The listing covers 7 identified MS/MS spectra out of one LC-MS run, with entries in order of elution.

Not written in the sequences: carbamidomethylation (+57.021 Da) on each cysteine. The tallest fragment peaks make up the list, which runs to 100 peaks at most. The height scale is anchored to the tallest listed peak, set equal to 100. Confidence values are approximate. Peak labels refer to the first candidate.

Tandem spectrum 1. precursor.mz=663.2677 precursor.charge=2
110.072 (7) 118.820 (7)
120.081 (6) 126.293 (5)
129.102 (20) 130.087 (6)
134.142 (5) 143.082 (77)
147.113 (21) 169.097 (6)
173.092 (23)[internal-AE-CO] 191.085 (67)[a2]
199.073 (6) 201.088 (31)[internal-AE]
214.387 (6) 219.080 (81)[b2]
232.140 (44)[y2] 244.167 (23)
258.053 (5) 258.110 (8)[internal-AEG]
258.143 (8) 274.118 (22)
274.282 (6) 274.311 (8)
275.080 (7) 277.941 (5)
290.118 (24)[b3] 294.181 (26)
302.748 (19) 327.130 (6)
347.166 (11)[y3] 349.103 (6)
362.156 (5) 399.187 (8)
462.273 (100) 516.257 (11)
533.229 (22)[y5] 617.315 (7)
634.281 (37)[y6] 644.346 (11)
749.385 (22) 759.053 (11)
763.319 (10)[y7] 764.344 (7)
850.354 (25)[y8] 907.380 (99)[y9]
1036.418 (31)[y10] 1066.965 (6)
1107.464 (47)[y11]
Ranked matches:
1. SMAEGSETGEDGR (99%)
PTMs: none | Protein match: Ubiquinol-cytochrome c reductase complex assembly factor 1 (Uqcc1, Q9VRZ7)

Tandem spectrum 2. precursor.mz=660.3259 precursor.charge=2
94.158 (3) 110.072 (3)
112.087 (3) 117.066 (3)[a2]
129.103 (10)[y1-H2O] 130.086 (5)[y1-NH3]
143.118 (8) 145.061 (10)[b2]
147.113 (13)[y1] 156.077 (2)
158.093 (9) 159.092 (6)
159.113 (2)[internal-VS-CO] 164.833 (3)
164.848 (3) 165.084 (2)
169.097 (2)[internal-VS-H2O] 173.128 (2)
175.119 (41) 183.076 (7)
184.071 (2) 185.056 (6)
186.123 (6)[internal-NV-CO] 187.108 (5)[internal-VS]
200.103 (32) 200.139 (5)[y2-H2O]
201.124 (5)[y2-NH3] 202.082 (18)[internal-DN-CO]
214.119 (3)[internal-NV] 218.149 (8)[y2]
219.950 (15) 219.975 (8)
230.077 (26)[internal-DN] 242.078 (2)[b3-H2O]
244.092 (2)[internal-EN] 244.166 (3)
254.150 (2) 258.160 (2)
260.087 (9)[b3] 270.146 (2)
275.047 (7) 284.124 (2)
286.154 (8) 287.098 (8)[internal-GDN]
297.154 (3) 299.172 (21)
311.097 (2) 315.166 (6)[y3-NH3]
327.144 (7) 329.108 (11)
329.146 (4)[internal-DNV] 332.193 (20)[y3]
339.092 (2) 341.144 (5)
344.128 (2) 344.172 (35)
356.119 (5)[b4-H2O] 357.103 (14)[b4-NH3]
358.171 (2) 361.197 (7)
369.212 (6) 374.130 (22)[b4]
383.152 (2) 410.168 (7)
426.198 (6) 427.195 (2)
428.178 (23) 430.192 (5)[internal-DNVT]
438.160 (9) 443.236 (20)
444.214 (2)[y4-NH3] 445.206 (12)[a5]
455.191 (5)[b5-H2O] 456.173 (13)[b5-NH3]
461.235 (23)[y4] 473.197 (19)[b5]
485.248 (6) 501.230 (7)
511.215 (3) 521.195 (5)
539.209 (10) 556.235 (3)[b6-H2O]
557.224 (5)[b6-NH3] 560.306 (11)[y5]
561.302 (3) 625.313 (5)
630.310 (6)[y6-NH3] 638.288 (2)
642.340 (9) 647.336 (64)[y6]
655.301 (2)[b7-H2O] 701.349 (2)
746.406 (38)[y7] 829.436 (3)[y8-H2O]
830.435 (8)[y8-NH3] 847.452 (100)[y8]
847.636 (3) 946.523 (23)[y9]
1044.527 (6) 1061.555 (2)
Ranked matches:
1. SGDNVTVSVENAK (99%)
PTMs: none | Protein match: Dihydrolipoyl dehydrogenase (Dld, Q9VVL7)

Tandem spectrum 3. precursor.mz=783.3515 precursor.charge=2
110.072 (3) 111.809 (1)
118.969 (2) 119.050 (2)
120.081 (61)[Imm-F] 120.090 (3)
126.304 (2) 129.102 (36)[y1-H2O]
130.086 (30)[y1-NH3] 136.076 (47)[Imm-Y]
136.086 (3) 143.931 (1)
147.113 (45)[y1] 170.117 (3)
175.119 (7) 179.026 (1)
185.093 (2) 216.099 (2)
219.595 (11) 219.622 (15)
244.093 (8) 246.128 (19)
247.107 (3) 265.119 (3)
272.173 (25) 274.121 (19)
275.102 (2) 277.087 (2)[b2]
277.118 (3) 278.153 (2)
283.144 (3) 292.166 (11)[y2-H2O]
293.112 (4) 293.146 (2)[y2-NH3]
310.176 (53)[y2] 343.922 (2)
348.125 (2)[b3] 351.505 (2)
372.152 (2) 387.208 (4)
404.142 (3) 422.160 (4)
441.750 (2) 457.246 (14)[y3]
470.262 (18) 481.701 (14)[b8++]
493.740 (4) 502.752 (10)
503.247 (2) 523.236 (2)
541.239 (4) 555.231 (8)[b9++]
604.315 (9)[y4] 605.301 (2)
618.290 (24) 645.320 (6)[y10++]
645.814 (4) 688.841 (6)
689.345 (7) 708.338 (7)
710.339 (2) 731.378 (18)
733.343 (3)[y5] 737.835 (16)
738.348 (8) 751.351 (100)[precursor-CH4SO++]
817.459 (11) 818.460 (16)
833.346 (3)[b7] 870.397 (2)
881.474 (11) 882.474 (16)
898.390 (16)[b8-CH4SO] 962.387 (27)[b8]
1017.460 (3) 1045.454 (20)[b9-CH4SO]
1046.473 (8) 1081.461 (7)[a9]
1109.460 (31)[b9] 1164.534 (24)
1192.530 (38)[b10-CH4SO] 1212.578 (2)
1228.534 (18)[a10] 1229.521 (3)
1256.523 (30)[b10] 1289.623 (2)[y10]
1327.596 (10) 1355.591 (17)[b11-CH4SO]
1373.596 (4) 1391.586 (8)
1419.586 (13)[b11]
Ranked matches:
1. M[Oxidation]EAAREEEFFYK (99%)
PTMs: oxidation on M1

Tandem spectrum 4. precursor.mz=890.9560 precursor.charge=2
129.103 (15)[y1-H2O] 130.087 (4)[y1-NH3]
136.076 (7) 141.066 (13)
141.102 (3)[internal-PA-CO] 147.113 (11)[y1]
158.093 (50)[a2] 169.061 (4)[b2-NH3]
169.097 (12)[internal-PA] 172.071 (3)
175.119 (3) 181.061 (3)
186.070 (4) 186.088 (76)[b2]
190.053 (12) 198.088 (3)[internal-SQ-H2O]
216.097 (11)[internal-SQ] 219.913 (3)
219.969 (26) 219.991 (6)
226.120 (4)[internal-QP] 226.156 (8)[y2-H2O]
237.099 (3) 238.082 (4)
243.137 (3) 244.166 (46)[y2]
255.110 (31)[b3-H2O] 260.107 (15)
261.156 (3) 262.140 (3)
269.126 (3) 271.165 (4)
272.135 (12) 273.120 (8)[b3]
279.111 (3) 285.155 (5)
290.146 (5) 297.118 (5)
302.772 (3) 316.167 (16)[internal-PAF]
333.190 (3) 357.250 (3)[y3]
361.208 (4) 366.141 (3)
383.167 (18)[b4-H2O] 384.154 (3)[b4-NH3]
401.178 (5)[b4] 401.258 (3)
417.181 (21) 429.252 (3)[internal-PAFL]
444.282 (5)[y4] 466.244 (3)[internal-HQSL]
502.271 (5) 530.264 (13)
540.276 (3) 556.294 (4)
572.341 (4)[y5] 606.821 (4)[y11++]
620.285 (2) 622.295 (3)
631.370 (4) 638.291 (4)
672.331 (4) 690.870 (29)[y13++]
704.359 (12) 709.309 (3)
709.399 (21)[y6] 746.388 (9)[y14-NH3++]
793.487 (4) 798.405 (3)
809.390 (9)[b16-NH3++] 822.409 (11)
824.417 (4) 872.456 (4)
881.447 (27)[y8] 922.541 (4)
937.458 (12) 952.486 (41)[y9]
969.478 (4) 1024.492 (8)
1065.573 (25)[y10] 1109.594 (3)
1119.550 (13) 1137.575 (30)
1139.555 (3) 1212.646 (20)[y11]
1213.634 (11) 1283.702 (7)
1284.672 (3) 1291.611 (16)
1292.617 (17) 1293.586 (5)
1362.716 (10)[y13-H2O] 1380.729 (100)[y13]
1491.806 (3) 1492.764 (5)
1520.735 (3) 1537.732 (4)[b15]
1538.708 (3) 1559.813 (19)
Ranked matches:
1. NASQPAFLAGDHQSLPK (99%)
PTMs: none | Protein match: GH22266p (Dmel\CG13907, Q9W0L6)

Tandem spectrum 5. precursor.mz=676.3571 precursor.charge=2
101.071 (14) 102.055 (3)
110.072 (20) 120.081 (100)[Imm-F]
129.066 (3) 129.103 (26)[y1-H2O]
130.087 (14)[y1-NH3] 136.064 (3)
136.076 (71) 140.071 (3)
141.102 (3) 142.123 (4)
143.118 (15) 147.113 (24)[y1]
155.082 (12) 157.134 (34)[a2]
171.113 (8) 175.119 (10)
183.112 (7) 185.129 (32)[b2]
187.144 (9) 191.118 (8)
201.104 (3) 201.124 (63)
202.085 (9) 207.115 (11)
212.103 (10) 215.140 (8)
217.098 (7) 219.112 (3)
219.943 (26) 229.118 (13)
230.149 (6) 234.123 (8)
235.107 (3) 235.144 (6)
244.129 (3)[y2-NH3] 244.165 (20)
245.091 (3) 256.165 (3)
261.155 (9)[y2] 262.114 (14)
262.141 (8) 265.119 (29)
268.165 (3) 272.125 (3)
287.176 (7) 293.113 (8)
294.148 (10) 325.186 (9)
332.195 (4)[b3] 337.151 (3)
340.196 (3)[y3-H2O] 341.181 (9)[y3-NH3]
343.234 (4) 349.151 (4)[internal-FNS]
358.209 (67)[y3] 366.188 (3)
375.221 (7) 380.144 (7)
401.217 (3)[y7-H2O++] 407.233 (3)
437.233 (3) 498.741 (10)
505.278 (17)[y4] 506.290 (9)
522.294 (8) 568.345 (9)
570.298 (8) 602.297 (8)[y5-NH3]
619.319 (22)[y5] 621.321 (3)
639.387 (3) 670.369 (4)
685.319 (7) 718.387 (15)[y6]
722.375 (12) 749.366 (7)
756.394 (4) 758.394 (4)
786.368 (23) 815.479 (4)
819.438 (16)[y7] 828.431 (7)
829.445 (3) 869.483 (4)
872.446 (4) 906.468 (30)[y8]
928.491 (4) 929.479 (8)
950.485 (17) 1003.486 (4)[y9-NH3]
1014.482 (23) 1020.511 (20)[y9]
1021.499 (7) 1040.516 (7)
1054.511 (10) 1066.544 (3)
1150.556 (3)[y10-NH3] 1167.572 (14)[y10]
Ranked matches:
1. LAFNSTVNFPNK (99%)
PTMs: none | Protein match: Mitochondrial-processing peptidase subunit alpha (Mppa, Q7K3W2)

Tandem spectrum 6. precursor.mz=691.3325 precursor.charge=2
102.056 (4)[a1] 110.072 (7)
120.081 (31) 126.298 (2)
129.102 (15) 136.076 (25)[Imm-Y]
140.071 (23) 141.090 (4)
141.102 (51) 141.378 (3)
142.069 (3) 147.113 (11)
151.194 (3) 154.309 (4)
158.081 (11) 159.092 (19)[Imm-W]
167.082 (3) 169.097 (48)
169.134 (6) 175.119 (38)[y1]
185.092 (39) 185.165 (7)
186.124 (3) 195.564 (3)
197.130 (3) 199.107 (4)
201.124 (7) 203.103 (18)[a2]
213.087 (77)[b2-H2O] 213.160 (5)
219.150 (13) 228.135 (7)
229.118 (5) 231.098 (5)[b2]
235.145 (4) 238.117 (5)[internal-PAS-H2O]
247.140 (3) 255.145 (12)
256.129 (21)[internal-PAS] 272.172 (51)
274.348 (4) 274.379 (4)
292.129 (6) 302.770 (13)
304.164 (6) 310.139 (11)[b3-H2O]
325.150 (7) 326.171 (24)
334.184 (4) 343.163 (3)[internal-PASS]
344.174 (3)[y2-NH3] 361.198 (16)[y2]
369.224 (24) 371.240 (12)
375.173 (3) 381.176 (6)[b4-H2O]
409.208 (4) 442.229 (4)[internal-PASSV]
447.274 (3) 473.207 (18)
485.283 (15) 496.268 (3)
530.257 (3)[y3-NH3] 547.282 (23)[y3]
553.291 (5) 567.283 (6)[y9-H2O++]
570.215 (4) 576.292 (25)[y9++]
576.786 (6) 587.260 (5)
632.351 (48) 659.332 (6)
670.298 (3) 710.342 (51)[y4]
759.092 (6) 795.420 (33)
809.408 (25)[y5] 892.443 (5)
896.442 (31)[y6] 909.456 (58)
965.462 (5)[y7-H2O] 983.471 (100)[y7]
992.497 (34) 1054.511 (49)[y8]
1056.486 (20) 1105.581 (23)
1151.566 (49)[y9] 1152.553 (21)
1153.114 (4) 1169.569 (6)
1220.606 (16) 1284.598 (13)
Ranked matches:
1. ETPASSVYWWR (99%)
PTMs: none | Protein match: Polymerase (DNA-directed), delta interacting protein 2, isoform B (POLDIP2, Q8IPQ6)

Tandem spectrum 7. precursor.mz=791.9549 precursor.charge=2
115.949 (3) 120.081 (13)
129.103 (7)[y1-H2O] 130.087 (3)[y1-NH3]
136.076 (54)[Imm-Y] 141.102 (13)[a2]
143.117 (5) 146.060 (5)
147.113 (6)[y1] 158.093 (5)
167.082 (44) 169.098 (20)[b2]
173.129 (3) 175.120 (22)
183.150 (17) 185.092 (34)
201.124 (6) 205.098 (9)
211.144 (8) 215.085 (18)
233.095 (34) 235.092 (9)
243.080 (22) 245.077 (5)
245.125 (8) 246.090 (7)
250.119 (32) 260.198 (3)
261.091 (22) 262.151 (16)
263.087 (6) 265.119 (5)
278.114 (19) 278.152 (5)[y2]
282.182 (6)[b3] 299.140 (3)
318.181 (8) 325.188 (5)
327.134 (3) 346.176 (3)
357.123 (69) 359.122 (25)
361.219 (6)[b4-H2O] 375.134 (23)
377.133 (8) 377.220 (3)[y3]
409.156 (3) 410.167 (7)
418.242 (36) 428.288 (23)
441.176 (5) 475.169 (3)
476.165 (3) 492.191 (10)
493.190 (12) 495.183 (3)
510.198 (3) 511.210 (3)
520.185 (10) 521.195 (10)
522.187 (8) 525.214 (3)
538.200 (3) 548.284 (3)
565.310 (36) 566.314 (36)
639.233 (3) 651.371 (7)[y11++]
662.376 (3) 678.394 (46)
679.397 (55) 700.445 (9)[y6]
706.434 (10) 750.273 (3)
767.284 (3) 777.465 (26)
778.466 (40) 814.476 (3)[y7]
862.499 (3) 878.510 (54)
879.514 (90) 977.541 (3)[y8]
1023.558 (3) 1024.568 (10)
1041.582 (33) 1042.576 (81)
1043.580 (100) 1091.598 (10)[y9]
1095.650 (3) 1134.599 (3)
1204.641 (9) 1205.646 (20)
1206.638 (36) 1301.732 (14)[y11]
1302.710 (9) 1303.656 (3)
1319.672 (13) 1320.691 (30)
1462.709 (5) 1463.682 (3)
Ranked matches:
1. APLPLNYNPLLVMK (90%)
PTMs: none | Protein match: SD01848p (CPT2, Q8MQY1)

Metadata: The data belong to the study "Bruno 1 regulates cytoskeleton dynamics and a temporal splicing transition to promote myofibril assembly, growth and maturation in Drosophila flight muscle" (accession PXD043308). In terms of species, the sample is from Drosophila melanogaster. Conditions of this sample: material: flight muscle. For digestion, trypsin was used. The instrument was Q Exactive HF, and the fragmentation method was HCD.